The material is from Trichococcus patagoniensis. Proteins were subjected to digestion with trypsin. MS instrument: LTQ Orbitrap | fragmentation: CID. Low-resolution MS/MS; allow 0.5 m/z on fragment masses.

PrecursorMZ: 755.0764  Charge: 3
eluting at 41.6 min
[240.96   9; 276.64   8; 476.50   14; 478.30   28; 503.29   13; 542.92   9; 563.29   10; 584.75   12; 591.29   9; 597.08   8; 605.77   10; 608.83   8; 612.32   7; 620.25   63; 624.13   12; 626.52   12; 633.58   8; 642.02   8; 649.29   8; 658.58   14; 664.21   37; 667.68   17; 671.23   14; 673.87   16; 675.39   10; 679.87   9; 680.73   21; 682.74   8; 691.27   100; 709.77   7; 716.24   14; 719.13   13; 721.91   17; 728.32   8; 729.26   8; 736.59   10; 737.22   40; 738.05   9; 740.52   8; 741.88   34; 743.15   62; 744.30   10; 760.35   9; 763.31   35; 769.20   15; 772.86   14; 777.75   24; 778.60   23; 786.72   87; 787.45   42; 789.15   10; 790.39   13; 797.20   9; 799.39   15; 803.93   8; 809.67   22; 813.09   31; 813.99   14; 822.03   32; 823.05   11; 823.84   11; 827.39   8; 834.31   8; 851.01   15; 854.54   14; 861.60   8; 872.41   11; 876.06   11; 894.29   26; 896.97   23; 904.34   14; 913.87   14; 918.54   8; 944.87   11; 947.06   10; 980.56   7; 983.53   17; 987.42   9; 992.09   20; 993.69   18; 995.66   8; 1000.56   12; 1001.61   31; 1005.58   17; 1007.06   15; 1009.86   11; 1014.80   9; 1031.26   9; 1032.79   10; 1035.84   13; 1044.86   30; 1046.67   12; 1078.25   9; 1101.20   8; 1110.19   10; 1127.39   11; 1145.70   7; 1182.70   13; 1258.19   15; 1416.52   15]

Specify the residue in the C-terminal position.
It is arginine (R).

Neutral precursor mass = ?
It comes to 2262.207 Da, via (m/z − 1.00728) × 3.

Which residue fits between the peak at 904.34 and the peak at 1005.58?
For a gap of 101.24, the match is threonine (T), with residue mass 101.05.

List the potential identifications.
VKEWGYPALTITNVAGSTLSR
How sure: high

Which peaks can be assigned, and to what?
563.29 y5, 620.25 y6, 691.27 y7, 790.39 y8, 904.34 y9, 1005.58 y10, 503.29 y10 2+, 763.31 b6, 1145.70 b10, 737.22 b13 2+, 786.72 b14 2+, 851.01 b16 2+, 894.29 b17 2+, 1001.61 b19 2+, 741.88 y15-H2O 2+, 728.32 b13-H2O 2+, 944.87 b18 2+ or y18-H2O 2+

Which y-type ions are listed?
y5, y6, y7, y8, y9 and y10.

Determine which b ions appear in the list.
b6, b10, b13, b14, b16, b17 and b19.

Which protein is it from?
Glutamine--fructose-6-phosphate aminotransferase [isomerizing] (glmS, A0A2T5INW7), residues 362 to 382.

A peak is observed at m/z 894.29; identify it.
m/z 894.29 represents b17 2+, namely the first 17 residues (VKEWGYPALTITNVAGS), charge 2+.